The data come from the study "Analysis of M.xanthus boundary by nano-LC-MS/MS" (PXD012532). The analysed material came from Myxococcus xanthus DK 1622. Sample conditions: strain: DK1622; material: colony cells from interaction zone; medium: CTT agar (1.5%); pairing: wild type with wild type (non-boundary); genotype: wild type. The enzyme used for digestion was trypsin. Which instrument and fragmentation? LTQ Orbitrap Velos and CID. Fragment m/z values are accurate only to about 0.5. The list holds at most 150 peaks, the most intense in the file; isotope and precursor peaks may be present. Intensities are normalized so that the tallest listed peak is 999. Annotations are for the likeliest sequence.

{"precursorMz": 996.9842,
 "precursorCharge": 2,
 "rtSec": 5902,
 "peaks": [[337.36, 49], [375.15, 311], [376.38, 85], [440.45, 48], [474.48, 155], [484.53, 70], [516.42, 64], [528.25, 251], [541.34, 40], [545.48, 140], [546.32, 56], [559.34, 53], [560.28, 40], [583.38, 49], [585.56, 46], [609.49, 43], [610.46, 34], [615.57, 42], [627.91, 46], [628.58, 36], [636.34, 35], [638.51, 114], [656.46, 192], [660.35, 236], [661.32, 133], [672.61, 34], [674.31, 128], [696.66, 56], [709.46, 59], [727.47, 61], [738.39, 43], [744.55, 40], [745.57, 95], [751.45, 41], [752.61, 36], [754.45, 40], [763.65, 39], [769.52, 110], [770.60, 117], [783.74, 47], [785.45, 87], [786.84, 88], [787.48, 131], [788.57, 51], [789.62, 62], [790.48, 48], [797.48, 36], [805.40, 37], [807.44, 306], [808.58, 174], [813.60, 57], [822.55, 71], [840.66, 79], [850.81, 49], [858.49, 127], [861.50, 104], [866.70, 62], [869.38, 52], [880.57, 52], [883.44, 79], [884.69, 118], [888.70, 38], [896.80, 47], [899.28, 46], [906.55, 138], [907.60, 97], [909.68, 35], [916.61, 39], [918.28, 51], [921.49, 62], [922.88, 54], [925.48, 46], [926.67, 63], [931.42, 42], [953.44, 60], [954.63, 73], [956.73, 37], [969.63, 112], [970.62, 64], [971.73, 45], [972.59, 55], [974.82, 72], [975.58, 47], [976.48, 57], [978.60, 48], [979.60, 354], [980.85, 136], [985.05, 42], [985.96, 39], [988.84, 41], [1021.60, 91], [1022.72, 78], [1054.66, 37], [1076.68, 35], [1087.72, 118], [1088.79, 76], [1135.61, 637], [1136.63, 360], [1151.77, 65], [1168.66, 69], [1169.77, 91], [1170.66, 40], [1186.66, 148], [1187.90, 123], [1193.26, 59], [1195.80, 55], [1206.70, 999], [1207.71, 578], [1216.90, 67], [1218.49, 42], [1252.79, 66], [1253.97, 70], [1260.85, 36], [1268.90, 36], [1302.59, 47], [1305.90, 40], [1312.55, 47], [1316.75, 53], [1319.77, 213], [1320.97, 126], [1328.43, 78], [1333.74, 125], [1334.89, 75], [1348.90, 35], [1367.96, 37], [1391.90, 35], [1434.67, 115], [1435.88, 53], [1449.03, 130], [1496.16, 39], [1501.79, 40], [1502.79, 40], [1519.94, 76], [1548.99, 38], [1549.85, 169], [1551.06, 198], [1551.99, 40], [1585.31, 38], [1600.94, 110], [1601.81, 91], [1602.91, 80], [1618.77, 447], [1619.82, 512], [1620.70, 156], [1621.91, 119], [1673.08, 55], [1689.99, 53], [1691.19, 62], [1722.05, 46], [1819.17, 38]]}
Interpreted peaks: y(11) 1206.70 | y(10) 1135.61 | y(11) M+1 1207.71 | b(16) M+1 1619.82 | b(16) 1618.77 | y(10) M+1 1136.63 | y(3) 375.15 | y(7) 807.44 | y(5)-NH3 528.25 | y(6) 660.35 | y(12) 1319.77 | b(7)-H2O 656.46 | y(7) M+1 808.58 | y(14) 1549.85 | y(4) 474.48 | b(12) 1186.66 | y(5) 545.48 | y(8) 906.55 | y(6) M+1 661.32 | b(8) 787.48 | b(7) 674.31 | b(9) 858.49 | y(12) M+1 1320.97 | b(13) 1333.74 | b(11) 1087.72 | y(13) 1434.67 | b(8)-H2O 769.52 | b(16)-H2O 1600.94 | y(16)(2+) 861.50 | y(8) M+1 907.60 | y(9) 1021.60 | b(12)-NH3 1169.77 | b(11) M+1 1088.79 | b(13) M+1 1334.89 | b(10)-H2O 954.63 | b(12)-H2O 1168.66 | y(5) M+1 546.32 | b(10) 972.59 | b(13)-NH3 1316.75 | b(6) 559.34 | b(17) 1689.99 | b(8) M+1 788.57 | b(6)-H2O 541.34 | b(12)-NH3 M+1 1170.66 | b(15)-H2O 1501.79
Top candidate: SAITADDIANDVFDAVAER (near certain, 99%)
Mods: none
Calculated monoisotopic mass: 1991.9436 Da
Precursor error: +5.1 ppm
Share of listed intensity explained: 56%
Cleavages seen: 14 of 18
From protein: Oxidoreductase, short chain dehydrogenase/reductase family (MXAN_5896, Q1CZZ0)
Position in protein: 211-229
Order not shown by the fragments: S1-I3, T4-A5, E18-R19